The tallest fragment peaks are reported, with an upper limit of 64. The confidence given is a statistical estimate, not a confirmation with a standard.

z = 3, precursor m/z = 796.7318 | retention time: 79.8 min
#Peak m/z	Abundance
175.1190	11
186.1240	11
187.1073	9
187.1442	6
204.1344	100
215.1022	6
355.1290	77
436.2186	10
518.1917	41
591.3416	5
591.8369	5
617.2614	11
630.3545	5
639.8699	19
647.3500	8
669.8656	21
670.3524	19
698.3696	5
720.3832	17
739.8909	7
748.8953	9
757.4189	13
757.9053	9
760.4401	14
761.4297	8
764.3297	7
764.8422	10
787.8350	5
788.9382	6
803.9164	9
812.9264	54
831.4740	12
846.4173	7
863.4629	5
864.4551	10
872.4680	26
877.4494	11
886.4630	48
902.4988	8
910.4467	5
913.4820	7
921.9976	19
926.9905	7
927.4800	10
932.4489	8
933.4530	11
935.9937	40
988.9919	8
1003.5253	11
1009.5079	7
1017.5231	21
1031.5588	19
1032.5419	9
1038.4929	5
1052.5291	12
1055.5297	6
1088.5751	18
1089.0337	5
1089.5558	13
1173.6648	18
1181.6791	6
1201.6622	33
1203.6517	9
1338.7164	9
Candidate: RTELFIAAEGIHTGQFVYC(triox)GK [85%]
Bond coverage: 15 of 20; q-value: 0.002; Protein: Large ribosomal subunit protein uL2 (RPL8, P62917); Residues: 72-92; Species: Homo sapiens
Peak labels: {"y2-H2O+": 186.1240, "y2-NH3+": 187.1073, "y2+": 204.1344, "y3+": 355.1290, "y4+": 518.1917, "y5+": 617.2614, "b5+": 647.3500, "b12++": 669.8656, "b13++": 720.3832, "b14-H2O++": 739.8909, "b14++": 748.8953, "b6+": 760.4401, "y6+": 764.3297, "b15-H2O++": 803.9164, "b15++": 812.9264, "b7+": 831.4740, "b16-H2O++": 877.4494, "b16++": 886.4630, "b8+": 902.4988, "b17-H2O++": 926.9905, "b17-NH3++": 927.4800, "b17++": 935.9937, "b18++": 1017.5231, "b9+": 1031.5588, "b10+": 1088.5751, "a11+": 1173.6648, "b11+": 1201.6622, "b12+": 1338.7164}

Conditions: Sample from Homo sapiens. For digestion, trypsin was used. Instrument = Q Exactive HF; fragmentation = HCD.